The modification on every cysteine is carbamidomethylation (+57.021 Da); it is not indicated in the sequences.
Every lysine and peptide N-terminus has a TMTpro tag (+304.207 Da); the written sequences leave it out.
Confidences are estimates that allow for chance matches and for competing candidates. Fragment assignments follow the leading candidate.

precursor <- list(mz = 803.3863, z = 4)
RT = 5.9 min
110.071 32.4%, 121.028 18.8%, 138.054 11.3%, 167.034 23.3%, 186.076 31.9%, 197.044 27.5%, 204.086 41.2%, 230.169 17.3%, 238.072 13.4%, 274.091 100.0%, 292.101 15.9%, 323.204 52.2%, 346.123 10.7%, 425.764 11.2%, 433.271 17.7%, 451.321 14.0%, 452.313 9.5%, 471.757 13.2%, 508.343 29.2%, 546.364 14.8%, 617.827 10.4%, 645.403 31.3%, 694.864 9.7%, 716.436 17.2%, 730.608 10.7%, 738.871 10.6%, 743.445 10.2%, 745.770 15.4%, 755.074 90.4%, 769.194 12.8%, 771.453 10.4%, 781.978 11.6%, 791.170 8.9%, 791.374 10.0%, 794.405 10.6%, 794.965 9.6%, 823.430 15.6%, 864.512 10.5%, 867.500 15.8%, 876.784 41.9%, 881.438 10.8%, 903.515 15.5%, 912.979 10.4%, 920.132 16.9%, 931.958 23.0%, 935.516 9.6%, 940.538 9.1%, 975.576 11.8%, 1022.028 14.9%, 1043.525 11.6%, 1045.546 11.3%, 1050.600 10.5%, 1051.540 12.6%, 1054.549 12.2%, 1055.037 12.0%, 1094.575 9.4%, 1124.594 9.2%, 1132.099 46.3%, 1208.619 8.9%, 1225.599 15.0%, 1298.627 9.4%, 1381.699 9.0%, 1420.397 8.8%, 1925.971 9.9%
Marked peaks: Imm-H 110.071, HexNAc fragment 138.054, HexNAc-H2O 186.076, HexNAc 204.086, NeuAc-H2O 274.091, NeuAc 292.101, y3^2 323.204, int. TDE 346.123, b1 433.271, y1 451.321, y2 508.343, b2 546.364, y3 645.403, y4 716.436, Y0^3 755.074, b5 903.515, Y0^2 1132.099
Candidates, best first:
#1 QLEEVT[Glycan:O-HexNAc1Hex1NeuAc2]DEDIAAHGK: 0.90
Theoretical neutral mass: 3209.5219 Da | Explained intensity: 48% | Measured neutral mass: 3209.516 Da | Order not shown by the fragments: E3-V5, T6-A11

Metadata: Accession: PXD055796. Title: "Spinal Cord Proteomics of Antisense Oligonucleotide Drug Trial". The material is from Homo sapiens. The sample: run type: fraction series; material: spinal cord tissue; extract: high-pH reversed-phase peptide fraction; fraction: 24. Peptides were produced with trypsin as the protease. For these measurements the instrument was Orbitrap Astral and fragmentation was done by HCD.